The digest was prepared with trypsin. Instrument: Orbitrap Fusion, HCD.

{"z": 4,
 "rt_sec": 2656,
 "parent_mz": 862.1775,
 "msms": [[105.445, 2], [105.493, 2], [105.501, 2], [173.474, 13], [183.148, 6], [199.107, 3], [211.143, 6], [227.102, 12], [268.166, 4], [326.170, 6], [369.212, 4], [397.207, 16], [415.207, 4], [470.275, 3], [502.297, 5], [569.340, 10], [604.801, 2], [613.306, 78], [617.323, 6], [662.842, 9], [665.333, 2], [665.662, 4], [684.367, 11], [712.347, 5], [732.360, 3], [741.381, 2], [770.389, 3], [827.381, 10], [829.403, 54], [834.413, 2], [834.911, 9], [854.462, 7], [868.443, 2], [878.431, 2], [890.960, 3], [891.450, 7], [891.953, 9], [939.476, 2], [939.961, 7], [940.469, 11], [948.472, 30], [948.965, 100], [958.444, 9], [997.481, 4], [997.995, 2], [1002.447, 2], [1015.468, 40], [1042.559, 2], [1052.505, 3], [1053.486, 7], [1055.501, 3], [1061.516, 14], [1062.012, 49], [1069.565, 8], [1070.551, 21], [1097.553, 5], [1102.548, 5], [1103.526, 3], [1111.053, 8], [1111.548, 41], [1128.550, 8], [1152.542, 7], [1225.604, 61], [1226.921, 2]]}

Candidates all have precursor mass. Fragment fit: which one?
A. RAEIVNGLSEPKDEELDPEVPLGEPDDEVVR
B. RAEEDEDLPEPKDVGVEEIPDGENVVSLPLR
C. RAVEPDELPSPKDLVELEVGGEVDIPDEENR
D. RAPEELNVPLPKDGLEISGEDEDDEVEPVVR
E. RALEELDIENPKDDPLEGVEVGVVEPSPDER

Selected: A, RAEIVNGLSEPKDEELDPEVPLGEPDDEVVR. b and y ion matches: 19 for A, 1 for B, 1 for C, 0 for D and 4 for E.

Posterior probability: 99%
Labelled peaks:
m/z 183.148: PL-28 internal
m/z 199.107: EP-28 internal
m/z 211.143: PL internal
m/z 227.102: EP internal
m/z 268.166: PLG internal
m/z 326.170: LDP internal
m/z 397.207: PLGE internal
m/z 415.207: y7(2+)
m/z 470.275: b4
m/z 502.297: y4
m/z 569.340: b5
m/z 604.801: y11-17(2+)
m/z 613.306: y11(2+)
m/z 617.323: y5
m/z 662.842: y12(2+)
m/z 712.347: PKDEEL internal
m/z 732.360: y6
m/z 829.403: y7
m/z 834.413: b15(2+)
m/z 890.960: b16(2+)
m/z 939.476: b17-18(2+)
m/z 939.961: b17-17(2+)
m/z 940.469: b17-17(2+) isotope
m/z 948.472: b17(2+)
m/z 958.444: y8
m/z 1015.468: y9
m/z 1052.505: b19-18(2+)
m/z 1061.516: b19(2+)
m/z 1069.565: b10
m/z 1102.548: b20-17(2+)
m/z 1111.053: b20(2+)
m/z 1128.550: y10
m/z 1225.604: y11